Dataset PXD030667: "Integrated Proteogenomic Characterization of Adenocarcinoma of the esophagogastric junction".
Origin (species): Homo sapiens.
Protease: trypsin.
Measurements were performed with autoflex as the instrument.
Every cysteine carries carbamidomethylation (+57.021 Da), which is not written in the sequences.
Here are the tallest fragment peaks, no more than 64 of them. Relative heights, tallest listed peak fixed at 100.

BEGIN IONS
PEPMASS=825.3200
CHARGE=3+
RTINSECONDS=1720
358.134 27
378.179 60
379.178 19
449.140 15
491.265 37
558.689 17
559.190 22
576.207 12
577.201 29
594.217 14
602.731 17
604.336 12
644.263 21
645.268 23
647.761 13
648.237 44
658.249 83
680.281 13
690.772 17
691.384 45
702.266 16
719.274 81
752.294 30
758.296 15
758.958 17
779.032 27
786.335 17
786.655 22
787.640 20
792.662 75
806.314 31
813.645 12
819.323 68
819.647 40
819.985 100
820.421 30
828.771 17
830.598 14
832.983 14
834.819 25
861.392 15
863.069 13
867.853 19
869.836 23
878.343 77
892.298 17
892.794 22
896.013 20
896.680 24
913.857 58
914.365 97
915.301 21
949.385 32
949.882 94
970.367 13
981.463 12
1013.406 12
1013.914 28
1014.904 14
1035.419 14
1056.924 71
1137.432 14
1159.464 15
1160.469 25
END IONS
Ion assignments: no ion series assigned
Sequence: unidentified
Measured neutral mass: 2472.938 Da